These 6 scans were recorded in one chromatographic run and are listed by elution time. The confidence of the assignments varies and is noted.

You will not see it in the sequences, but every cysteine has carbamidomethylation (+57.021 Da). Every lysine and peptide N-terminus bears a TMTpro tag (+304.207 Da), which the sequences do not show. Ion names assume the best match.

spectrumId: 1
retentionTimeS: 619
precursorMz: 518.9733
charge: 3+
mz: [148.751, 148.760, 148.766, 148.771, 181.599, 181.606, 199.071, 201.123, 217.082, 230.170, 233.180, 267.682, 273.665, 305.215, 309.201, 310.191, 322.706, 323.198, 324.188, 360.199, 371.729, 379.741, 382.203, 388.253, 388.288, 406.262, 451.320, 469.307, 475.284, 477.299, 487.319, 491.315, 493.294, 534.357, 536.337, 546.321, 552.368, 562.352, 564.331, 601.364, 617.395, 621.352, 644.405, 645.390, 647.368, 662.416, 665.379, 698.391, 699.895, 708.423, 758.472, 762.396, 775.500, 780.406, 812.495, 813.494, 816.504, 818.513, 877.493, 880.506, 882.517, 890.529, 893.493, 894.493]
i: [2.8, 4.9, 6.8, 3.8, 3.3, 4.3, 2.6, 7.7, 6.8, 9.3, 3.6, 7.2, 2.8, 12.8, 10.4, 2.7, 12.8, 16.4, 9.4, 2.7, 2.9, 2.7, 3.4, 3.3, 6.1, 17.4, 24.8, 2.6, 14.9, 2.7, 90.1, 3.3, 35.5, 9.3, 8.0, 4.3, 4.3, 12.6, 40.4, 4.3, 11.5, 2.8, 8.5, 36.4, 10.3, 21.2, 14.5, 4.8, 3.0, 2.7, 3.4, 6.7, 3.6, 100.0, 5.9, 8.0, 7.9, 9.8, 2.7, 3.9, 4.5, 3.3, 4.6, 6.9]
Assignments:
y1: 451.320
y2: 534.357
y2^2+: 267.682
y3: 662.416
y4: 775.500
y4^2+: 388.253
y5: 890.529
b1: 406.262
b2: 493.294
b3: 564.331
b4: 665.379
b5: 780.406
b6: 893.493
y3-H2O: 644.405
y3-NH3: 645.390
y3-H2O^2+: 322.706
y3-NH3^2+: 323.198
y4-NH3: 758.472
y4-NH3^2+: 379.741
b2-H2O: 475.284
b3-H2O: 546.321
b4-H2O: 647.368
b5-H2O: 762.396
a3: 536.337
int TD-H2O: 199.071
int TD: 217.082
intact tag: 305.215
Possible peptides:
1) TSATDLQT(-h2o)K | good
Mass error: +4.5 ppm
Share of listed intensity explained: 61%
Backbone bonds with an ion: 8 of 8
Taxon: Mus musculus

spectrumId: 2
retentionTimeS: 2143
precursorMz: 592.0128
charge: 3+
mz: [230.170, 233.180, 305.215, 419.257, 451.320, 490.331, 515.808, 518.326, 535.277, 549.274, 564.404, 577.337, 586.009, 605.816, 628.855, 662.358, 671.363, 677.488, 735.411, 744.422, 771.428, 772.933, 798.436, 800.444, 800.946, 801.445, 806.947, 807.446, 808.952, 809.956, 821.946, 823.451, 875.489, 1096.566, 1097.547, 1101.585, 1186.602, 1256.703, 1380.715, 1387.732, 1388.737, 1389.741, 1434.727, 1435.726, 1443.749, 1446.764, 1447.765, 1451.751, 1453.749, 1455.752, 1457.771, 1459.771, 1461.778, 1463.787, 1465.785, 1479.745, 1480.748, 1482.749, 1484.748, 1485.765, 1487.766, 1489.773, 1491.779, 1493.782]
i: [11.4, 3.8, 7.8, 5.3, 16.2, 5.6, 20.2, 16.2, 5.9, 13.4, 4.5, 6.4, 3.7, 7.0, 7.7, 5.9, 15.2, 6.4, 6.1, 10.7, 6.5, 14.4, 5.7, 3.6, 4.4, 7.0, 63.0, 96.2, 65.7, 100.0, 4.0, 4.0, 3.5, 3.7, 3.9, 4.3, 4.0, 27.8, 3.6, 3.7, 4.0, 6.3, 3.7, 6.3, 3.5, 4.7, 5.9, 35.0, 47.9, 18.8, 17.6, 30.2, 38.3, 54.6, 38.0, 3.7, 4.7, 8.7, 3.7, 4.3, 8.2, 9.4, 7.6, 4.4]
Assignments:
y1: 451.320
y2: 564.404
y3: 677.488
y6^2+: 515.808
y8: 1256.703
y8^2+: 628.855
b2: 419.257
b3: 518.326
b5: 744.422
b8: 1097.547
a3: 490.331
precursor-H2O^3+: 586.009
intact tag: 305.215
Possible peptides:
1) GGVPETTELLK + a sodium ion in place of a proton (+21.982 Da) (site open) | tentative

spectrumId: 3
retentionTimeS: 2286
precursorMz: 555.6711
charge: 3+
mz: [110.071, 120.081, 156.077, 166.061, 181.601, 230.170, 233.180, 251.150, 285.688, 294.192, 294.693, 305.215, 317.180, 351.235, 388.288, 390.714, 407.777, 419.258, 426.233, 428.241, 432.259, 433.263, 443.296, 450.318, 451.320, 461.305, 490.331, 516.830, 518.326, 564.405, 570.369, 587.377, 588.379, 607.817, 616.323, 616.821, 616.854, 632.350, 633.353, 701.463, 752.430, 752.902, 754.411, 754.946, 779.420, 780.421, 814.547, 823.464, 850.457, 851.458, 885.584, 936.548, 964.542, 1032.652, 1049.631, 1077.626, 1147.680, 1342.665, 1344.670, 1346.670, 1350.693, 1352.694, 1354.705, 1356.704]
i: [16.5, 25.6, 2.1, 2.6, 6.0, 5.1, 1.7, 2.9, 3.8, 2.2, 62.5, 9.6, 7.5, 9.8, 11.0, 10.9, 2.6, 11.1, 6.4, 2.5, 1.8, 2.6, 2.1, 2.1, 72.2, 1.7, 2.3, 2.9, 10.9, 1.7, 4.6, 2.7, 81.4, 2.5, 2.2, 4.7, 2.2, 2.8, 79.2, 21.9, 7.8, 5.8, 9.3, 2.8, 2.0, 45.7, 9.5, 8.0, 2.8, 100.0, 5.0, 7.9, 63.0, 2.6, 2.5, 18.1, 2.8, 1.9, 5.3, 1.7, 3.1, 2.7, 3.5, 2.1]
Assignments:
y1: 451.320
y2: 588.379
y2^2+: 294.693
y3: 701.463
y3^2+: 351.235
y4: 814.547
y4^2+: 407.777
y5: 885.584
y5^2+: 443.296
y6: 1032.652
y6^2+: 516.830
y7: 1147.680
b1: 419.258
b2: 518.326
b3: 633.353
b4: 780.421
b5: 851.458
b6: 964.542
b7: 1077.626
y2-H2O: 570.369
b3-NH3: 616.323
a2: 490.331
a4: 752.430
a5: 823.464
a6: 936.548
a7: 1049.631
int IH: 251.150
H immonium: 110.071
F immonium: 120.081
intact tag: 305.215
Possible peptides:
1) NVDFALIHK | firm
Mass error: +0.5 ppm
Share of listed intensity explained: 84%
Backbone bonds with an ion: 8 of 8

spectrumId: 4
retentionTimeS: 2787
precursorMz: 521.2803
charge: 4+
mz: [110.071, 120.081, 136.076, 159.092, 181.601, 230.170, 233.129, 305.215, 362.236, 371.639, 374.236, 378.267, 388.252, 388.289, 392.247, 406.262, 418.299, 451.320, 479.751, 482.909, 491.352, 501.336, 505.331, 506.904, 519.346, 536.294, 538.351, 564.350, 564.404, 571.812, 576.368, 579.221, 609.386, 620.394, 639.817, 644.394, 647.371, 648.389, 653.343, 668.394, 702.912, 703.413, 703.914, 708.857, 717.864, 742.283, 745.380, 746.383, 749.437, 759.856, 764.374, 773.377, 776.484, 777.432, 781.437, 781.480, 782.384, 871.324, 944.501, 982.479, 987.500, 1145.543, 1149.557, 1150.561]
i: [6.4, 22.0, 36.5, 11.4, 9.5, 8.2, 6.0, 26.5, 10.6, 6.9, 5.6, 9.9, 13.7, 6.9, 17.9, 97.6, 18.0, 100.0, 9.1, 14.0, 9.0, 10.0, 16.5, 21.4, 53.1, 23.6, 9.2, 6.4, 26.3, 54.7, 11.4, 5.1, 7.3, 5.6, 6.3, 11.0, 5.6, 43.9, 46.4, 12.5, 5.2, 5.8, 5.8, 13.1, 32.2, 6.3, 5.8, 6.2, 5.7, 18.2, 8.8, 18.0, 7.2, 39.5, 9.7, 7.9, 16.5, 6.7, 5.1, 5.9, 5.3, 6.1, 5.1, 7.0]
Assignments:
y1: 451.320
y2: 564.404
y5^2+: 479.751
y6^2+: 536.294
y7^2+: 571.812
y8^2+: 653.343
y9^2+: 717.864
y10^2+: 782.384
b1: 406.262
b2: 519.346
b3: 648.389
b4: 777.432
y4-NH3: 781.437
y9-H2O^2+: 708.857
y10-H2O^2+: 773.377
b2-H2O: 501.336
a1: 378.267
a2: 491.352
a3: 620.394
a4: 749.437
Y immonium: 136.076
intact tag: 305.215
Possible peptides:
1) TIEEYAICPDLK with a sodium ion in place of a proton (+21.982 Da) (unlocalised) | good
Taxon: Mus musculus

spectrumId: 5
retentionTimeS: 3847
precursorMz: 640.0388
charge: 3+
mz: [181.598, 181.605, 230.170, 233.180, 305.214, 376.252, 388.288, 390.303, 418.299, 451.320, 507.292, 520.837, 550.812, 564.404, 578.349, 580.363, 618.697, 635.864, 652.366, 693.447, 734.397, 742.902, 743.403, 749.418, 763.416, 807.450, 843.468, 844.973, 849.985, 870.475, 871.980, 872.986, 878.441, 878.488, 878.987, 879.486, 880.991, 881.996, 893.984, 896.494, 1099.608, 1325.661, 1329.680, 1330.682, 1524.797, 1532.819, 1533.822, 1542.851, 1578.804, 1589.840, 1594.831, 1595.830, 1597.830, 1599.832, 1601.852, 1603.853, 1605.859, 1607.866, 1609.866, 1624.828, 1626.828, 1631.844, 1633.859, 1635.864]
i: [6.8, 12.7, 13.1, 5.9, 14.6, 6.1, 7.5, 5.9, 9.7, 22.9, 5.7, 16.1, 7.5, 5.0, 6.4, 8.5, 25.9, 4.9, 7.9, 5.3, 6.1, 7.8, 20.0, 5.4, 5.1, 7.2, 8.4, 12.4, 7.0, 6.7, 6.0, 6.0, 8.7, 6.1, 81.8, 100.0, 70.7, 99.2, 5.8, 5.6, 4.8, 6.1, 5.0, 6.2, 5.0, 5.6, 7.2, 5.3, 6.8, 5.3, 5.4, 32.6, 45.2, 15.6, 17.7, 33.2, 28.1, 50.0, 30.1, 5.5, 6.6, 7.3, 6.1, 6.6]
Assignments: -
Possible peptides: no confident match

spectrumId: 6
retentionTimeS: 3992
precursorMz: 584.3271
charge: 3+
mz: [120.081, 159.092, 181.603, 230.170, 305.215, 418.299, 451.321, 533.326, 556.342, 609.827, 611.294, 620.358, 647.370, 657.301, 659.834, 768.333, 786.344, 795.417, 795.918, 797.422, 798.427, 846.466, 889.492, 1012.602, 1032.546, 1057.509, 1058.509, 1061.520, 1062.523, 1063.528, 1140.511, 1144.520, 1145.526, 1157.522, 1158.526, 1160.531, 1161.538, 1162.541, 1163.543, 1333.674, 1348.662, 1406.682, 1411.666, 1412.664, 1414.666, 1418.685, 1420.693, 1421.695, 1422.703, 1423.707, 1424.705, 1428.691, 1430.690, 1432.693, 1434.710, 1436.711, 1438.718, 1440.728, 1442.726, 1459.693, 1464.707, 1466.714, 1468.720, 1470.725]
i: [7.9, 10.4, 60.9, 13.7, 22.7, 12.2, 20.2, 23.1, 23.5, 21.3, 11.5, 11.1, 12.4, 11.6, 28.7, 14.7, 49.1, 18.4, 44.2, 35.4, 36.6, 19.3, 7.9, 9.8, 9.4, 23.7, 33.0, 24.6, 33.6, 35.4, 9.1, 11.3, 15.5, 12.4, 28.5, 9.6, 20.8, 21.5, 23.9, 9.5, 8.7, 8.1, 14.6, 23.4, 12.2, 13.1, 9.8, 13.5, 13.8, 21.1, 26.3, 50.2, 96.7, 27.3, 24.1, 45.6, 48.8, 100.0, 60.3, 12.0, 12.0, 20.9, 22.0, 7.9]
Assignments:
y1: 451.321
y4: 846.466
y5: 1032.546
y7^2+: 609.827
y8: 1333.674
b1: 418.299
b2: 533.326
b3: 620.358
F immonium: 120.081
W immonium: 159.092
intact tag: 305.215
Possible peptides:
1) IDSVWPFEK, carrying a sodium ion in place of a proton (+21.982 Da) at an undetermined site | tentative

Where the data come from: This one is from Mus musculus. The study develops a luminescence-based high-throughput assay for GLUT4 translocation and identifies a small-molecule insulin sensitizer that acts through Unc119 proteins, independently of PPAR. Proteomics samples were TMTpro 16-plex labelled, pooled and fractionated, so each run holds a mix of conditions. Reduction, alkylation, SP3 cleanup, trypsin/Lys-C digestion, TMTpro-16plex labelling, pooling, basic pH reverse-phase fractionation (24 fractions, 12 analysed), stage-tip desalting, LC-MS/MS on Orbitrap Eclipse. Experimental condition: multiplex: pooled TMTpro-16plex channels of mixed experimental conditions. The proteins had been digested by trypsin. MS/MS on Orbitrap Eclipse, fragmentation by HCD.